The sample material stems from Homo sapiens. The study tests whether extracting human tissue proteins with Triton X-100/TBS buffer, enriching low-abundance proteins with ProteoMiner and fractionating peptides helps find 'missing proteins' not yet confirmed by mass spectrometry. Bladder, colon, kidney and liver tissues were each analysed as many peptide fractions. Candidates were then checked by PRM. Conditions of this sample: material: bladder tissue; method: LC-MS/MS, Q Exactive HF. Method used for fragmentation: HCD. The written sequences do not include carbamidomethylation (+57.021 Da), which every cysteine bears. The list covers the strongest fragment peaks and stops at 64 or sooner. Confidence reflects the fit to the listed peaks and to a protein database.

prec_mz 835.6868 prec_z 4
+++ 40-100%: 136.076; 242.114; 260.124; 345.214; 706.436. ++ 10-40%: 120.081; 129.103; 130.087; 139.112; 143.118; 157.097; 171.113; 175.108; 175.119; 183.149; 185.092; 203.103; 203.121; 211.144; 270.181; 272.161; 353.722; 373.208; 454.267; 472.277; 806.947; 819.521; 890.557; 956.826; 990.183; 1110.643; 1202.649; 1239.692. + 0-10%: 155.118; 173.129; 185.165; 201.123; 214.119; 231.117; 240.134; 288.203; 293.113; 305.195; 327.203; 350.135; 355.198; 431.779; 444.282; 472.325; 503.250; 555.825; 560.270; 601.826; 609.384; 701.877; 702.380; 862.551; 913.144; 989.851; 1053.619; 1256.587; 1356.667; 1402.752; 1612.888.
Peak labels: 175.12 is y1, 288.20 is y2, 472.33 is y4, 609.38 is y5, 305.20 is y5^2, 706.44 is y6, 353.72 is y6^2, 819.52 is y7, 890.56 is y8, 1053.62 is y9, 1110.64 is y10, 555.83 is y10^2, 1239.69 is y11, 1402.75 is y12, 701.88 is y12^2, 1612.89 is y14, 806.95 is y14^2, 1356.67 is y25^2, 242.11 is int. TTG-H2O, 260.12 is int. TTG, 270.18 is int. GIV, 272.16 is int. TGI, 350.14 is int. YEG, 373.21 is int. TTGI, 503.25 is int. PIYE, 560.27 is int. PIYEG, 136.08 is imm(Y), 702.38 is y12^2 M+1
Sequence: RTTGIVMDSGDGVTHTVPIYEGYALPHAILR
ID confidence: good
Other contenders: nothing close
Elemental formula: C148H235N41O45S
Cleavages seen: 13 of 30